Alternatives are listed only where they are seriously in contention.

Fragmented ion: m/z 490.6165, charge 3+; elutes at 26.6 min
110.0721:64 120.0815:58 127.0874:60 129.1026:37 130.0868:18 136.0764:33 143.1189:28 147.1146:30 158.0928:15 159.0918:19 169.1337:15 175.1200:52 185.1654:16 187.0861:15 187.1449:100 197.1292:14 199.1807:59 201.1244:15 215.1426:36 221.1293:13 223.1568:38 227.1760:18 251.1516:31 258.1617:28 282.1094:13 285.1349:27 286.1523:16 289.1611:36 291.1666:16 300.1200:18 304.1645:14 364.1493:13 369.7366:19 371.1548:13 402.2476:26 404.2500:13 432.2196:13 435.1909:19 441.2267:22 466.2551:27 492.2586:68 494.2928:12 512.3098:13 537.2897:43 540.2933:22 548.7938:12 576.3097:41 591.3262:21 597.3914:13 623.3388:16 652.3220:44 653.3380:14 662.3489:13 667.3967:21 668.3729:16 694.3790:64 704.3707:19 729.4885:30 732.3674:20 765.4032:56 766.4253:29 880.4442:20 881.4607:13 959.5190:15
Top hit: LIFHK(fo)VQSSLGGR
Confidence: 0.90
Mods: formylation on K5
Chemical formula: C66H108N20O18
Matched intensity: 29%
Bonds covered: 9 of 12
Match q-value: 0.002
Protein match: Long-chain-fatty-acid--CoA ligase 1 (ACSL1, P33121)
Protein's organism: Homo sapiens
Order not shown by the fragments: none
Peaks accounted for: 110.0721 -> imm(H), 120.0815 -> imm(F), 158.0928 -> y(1)-17, 175.1200 -> y(1), 199.1807 -> a(2), 227.1760 -> b(2), 289.1611 -> y(3), 402.2476 -> y(4), 441.2267 -> int. FHK(fo), 540.2933 -> y(10)-17(2+), 548.7938 -> y(10)(2+), 576.3097 -> y(6), 591.3262 -> b(10)(2+), 667.3967 -> b(5), 704.3707 -> y(7), 959.5190 -> y(9)

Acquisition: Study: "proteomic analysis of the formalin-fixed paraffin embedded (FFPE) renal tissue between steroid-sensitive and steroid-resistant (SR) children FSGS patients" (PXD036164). Sample species: Homo sapiens. Recorded for this sample: material: kidney biopsy, formalin-fixed paraffin-embedded; clinical group: focal segmental glomerulosclerosis (children). Proteolytic enzyme: trypsin. Instrument and fragmentation method: Q Exactive HF, HCD.